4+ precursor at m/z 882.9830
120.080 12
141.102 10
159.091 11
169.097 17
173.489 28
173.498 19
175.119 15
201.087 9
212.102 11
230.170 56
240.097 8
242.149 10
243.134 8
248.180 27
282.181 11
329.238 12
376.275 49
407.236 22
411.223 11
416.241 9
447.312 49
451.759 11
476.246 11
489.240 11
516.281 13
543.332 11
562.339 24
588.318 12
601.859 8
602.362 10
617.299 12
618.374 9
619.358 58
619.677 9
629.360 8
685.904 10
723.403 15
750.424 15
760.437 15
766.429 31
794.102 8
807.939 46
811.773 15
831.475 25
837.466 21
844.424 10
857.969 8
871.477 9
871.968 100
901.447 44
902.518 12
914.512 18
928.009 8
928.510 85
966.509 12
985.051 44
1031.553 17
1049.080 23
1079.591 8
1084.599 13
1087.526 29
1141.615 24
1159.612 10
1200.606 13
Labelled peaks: {"y1": 376.28, "y2": 447.31, "y3": 562.34, "y4": 619.36, "y5": 766.43, "y6": 837.47, "y7": 966.51, "y8": 1079.59, "b3": 588.32, "b8²⁺": 629.36, "b9²⁺": 685.90, "b10²⁺": 750.42, "b11²⁺": 807.94, "b12²⁺": 871.97, "b13²⁺": 928.51, "b14²⁺": 985.05, "b15²⁺": 1049.08, "b16²⁺": 1084.60, "b17²⁺": 1141.62, "int(PA-CO)": 141.10, "int(PA)": 169.10, "int(EA)": 201.09, "int(NP)": 212.10, "int(QI)": 242.15, "int(LE)": 243.13, "int(PAL)": 282.18, "int(PALE)": 411.22, "Imm-F": 120.08, "whole tag": 230.17}
Sequence: (tmt)-EQTPGK(tmt)GTLEDQIIQANPALEAFGN(deam)AK(tmt)
Confidence: 0.99
Runners-up: none in contention
Modified residues: a TMT 6/10/11-plex tag on the N-terminus, a TMT 6/10/11-plex tag on K6, deamidation on N25 and a TMT 6/10/11-plex tag on K27
Molecular formula: C147[13C]12H257N36[15N]3O50
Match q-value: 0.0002
Measured neutral mass: 3527.903 Da

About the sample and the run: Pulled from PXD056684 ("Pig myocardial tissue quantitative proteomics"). Sample: Sus scrofa domesticus. Experimental condition: strain: Large White; material: myocardial tissue. Protease: trypsin. For these measurements the instrument was Orbitrap Fusion and fragmentation was done by HCD.